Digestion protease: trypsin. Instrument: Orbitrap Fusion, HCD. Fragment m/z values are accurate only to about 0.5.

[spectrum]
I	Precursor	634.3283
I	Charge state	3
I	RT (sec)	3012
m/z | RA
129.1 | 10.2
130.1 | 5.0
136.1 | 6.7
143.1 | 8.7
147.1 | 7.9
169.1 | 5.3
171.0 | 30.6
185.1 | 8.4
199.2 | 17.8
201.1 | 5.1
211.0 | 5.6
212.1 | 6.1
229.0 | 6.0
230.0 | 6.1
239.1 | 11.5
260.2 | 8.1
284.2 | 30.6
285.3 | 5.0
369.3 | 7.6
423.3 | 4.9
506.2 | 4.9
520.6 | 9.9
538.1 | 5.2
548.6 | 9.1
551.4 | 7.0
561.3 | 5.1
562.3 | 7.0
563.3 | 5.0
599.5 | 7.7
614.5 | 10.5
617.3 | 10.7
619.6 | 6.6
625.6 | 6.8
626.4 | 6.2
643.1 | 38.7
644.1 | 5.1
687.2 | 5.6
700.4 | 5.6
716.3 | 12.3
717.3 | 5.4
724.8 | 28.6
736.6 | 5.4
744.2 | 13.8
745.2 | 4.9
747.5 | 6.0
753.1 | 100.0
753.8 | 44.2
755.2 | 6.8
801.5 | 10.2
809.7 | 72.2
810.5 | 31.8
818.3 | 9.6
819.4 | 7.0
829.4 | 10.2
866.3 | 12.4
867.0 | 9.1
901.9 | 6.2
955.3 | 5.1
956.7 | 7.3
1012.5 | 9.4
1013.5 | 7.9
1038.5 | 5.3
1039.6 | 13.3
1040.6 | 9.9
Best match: VAIIGYGSQGHAQAC(pam)NLK 70%
Observed mass: 1899.963 Da
Assignments:
147.1: y1
260.2: y2
747.5: y6
818.3: y7
955.3: y8
1012.5: y9
614.5: y11²⁺
643.1: y12²⁺
724.8: y13²⁺
753.1: y14²⁺
809.7: y15²⁺
866.3: y16²⁺
171.0: b2
284.2: b3
199.2: b4²⁺
617.3: b6
129.1: y1-H2O
143.1: a2
136.1: immonium Y